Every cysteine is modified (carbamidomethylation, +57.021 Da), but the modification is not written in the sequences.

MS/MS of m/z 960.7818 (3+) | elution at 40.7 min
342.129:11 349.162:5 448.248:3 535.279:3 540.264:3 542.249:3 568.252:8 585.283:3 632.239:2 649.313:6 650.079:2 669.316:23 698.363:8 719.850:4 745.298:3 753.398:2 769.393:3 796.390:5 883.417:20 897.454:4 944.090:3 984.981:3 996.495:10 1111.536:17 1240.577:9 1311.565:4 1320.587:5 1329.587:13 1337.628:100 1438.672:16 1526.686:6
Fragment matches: y4 = 448.248; y5 = 535.279; y6 = 649.313; y7 = 796.390; y8 = 883.417; y9 = 996.495; y10 = 1111.536; y11 = 1240.577; y12 = 1337.628; y12^2+ = 669.316; y13 = 1438.672; y13^2+ = 719.850; b6 = 585.283; b7 = 698.363; b8 = 769.393; b9 = 897.454; b13 = 1329.587; y12-NH3 = 1320.587; b6-NH3 = 568.252; b13-H2O = 1311.565; b15-NH3 = 1526.686; int(PED) = 342.129; int(PEDIS) = 542.249
Best match: QVGGGWLAQDSDDLTPEDISFNSVSDK 0.99
Mods: none | Calculated mass: 2879.3097 Da | Matched intensity: 92% | Bonds covered: 15 of 26 | Residues whose order the peaks leave open: Q1-W6, D10-D13, V24-K27

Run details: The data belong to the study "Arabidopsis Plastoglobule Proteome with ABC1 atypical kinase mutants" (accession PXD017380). Organism: Arabidopsis thaliana. The sample: strain: Col-0; time: 2.5 weeks growth; medium: soil, 16 hour photoperiod. Proteins were cut into peptides with trypsin. What were the spectra measured on? Q Exactive.